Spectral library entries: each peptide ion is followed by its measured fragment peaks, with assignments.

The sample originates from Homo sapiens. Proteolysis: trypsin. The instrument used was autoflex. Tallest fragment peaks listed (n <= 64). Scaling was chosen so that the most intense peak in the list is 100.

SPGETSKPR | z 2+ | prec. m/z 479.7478
	(224.102; 7) [b3-H2O]
	(242.112; 6) [b3]
	(256.092; 3)
	(327.146; 5)
	(341.181; 5)
	(364.675; 2)
	(365.169; 3)
	(371.156; 3) [b4]
	(371.646; 4)
	(383.229; 2)
	(386.240; 3)
	(387.708; 3) [y7^2+]
	(393.194; 3)
	(406.219; 6)
	(410.163; 2)
	(417.210; 2)
	(419.152; 2)
	(427.233; 8) [y8-H2O^2+]
	(435.684; 4)
	(436.234; 55) [y8^2+]
	(447.229; 3)
	(453.221; 3)
	(454.189; 3) [b5-H2O]
	(462.230; 4)
	(464.742; 8)
	(470.721; 3)
	(470.745; 8) [parent-H2O^2+]
	(487.291; 8) [y4]
	(487.308; 3)
	(488.301; 9)
	(496.205; 2)
	(559.226; 3) [b6]
	(570.326; 5)
	(570.343; 3) [y5-H2O]
	(582.284; 3)
	(588.343; 43) [y5]
	(600.299; 3) [internal-PGETSK]
	(608.280; 2)
	(618.306; 2)
	(630.364; 2)
	(632.469; 3)
	(642.333; 7)
	(644.208; 4)
	(688.328; 3)
	(717.385; 33) [y6]
	(727.331; 2)
	(730.347; 6)
	(732.390; 3)
	(740.387; 2)
	(756.399; 5) [y7-H2O]
	(757.362; 2)
	(758.397; 5)
	(770.352; 2)
	(774.407; 100) [y7]
	(774.451; 2)
	(775.369; 2)
	(775.430; 2)
	(776.397; 3)
	(803.404; 3)
	(841.405; 2)
	(854.420; 2) [y8-NH3]
	(855.416; 4)
	(871.451; 10) [y8]
	(884.428; 2)
Conf.: near certain

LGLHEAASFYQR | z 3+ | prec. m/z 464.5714
	(267.106; 18)
	(274.663; 18)
	(276.155; 26)
	(356.214; 18)
	(365.196; 20)
	(367.582; 18)
	(386.153; 20)
	(409.180; 32) [internal-HEAA]
	(416.195; 18)
	(432.178; 15)
	(433.218; 18)
	(436.218; 19)
	(437.213; 26) [internal-GLHE]
	(439.728; 20)
	(452.869; 18)
	(466.240; 57) [y3]
	(484.248; 15)
	(487.228; 25)
	(508.243; 18)
	(547.688; 22)
	(555.256; 21)
	(555.364; 26)
	(560.260; 18)
	(563.297; 17)
	(572.757; 25)
	(578.248; 16)
	(580.276; 17)
	(587.764; 20)
	(592.299; 34)
	(592.314; 16)
	(613.307; 100) [y4]
	(615.797; 17)
	(616.283; 16)
	(616.804; 19)
	(621.314; 21)
	(622.794; 24)
	(639.815; 25) [y11^2+]
	(652.354; 17)
	(652.785; 16)
	(654.350; 16)
	(664.380; 25) [a7]
	(683.317; 21) [y5-NH3]
	(689.359; 16)
	(692.363; 59) [b7]
	(695.325; 18)
	(698.302; 16)
	(700.342; 59) [y5]
	(701.332; 38)
	(705.393; 20)
	(736.409; 16)
	(761.392; 28) [b8-H2O]
	(768.369; 17)
	(771.359; 16)
	(771.384; 42) [y6]
	(779.411; 16) [b8]
	(795.446; 21)
	(813.380; 19)
	(815.356; 16)
	(842.410; 37) [y7]
	(892.342; 21)
	(953.421; 18)
	(971.462; 36) [y8]
	(1086.498; 17)
	(1108.503; 19) [y9]
Conf.: near certain

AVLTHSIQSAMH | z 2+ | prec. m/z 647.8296
	(225.098; 22) [internal-HS]
	(311.164; 16)
	(320.172; 14)
	(323.143; 12)
	(329.181; 13) [internal-SIQ]
	(334.189; 11)
	(385.248; 13) [b4]
	(411.234; 12)
	(424.264; 13)
	(429.192; 12)
	(432.719; 22)
	(446.706; 21) [y8-H2O^2+]
	(449.230; 12)
	(455.711; 42) [y8^2+]
	(469.237; 18)
	(476.303; 13)
	(485.308; 13)
	(488.713; 18)
	(494.319; 12)
	(502.225; 12)
	(506.240; 49) [y9^2+]
	(522.295; 28)
	(522.308; 21) [b5]
	(531.257; 12)
	(538.130; 25)
	(554.777; 38)
	(556.220; 11) [y5-NH3]
	(562.776; 38) [y10^2+]
	(573.252; 16) [y5]
	(591.326; 16) [b6-H2O]
	(595.242; 11)
	(609.316; 11)
	(609.333; 37) [b6]
	(610.348; 13)
	(622.794; 22)
	(623.388; 12)
	(624.831; 19)
	(629.833; 16)
	(631.323; 19)
	(639.329; 38) [parent-NH3^2+]
	(640.317; 19)
	(649.758; 22)
	(679.347; 16)
	(686.323; 22) [y6]
	(704.414; 43) [b7-H2O]
	(707.357; 12)
	(769.472; 13)
	(773.029; 12)
	(773.358; 100) [y7]
	(775.360; 24)
	(775.378; 12)
	(832.461; 19) [b8-H2O]
	(838.429; 12)
	(850.478; 12) [b8]
	(851.416; 16)
	(851.490; 14)
	(910.404; 17) [y8]
	(920.483; 16) [b9-NH3]
	(938.521; 21)
	(980.545; 11)
	(990.525; 19) [b10-H2O]
	(1011.456; 19) [y9]
	(1111.734; 13)
	(1139.596; 30) [b11]
Conf.: near certain